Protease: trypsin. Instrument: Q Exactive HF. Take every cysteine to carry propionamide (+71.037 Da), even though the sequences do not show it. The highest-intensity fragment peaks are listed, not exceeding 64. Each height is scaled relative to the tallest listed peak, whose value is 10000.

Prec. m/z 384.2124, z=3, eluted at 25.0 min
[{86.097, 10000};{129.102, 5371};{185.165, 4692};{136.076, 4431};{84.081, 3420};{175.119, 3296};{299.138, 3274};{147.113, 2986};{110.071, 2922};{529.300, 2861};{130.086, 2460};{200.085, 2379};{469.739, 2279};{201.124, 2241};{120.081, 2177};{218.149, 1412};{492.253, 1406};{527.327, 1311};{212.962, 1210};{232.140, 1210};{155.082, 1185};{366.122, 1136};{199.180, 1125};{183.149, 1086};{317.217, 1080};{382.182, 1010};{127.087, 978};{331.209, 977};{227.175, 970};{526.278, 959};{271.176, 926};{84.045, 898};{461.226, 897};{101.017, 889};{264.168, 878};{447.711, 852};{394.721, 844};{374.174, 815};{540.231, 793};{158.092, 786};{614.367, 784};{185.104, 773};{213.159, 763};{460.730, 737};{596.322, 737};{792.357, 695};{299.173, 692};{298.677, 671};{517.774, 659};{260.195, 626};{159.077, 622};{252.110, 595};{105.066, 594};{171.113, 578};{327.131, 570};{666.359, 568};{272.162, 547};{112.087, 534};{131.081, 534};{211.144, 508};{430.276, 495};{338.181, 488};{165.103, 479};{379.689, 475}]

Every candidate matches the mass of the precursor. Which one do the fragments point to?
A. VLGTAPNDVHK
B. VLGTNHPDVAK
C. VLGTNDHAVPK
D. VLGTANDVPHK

B; VLGTNHPDVAK.

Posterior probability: 0.99
Interpreted peaks: imm. K-NH3 at 84.081, imm. L/I at 86.097, imm. H at 110.071, y1-H2O at 129.102, y1-NH3 at 130.086, y1 at 147.113, a2 at 185.165, y2-NH3 at 201.124, b2 at 213.159, y2 at 218.149, internal LGT at 272.162, y3 at 317.217, y9-H2O 2+ at 460.730, y9-NH3 2+ at 461.226, y9 2+ at 469.739, y10-NH3 2+ at 517.774, y10 2+ at 526.278, y5 at 529.300, y6 at 666.359